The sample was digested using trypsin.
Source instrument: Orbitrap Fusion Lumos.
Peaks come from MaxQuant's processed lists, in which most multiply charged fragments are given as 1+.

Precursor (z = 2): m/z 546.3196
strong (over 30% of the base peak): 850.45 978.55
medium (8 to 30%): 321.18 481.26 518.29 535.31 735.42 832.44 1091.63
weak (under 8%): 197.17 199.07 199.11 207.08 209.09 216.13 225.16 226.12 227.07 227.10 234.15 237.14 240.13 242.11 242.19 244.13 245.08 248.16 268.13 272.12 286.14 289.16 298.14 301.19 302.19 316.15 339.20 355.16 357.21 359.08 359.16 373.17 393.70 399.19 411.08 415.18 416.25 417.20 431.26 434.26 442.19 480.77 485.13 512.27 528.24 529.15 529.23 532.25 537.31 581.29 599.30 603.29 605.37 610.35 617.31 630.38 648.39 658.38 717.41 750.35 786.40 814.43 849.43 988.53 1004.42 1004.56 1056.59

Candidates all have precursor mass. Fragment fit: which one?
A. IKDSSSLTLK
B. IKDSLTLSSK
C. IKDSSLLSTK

Candidate B, IKDSLTLSSK. How many b and y ions match? 7 for A, 11 for B and 7 for C.

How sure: 0.99
Fragment ions: 234.15 y(2); 321.18 y(3); 434.26 y(4); 535.31 y(5); 648.39 y(6); 735.42 y(7); 850.45 y(8); 978.55 y(9); 242.19 b(2); 357.21 b(3); 658.38 b(6); 216.13 y(2)-18; 416.25 y(4)-18; 630.38 y(6)-18; 717.41 y(7)-18; 832.44 y(8)-18; 480.77 y(9)-18^2; 481.26 y(9)-17^2; 225.16 b(2)-17; 339.20 b(3)-18; 537.31 precursor-18^2; 1091.63 precursor; 244.13 KD internal; 298.14 DSL-18 internal; 316.15 DSL internal; 417.20 DSLT internal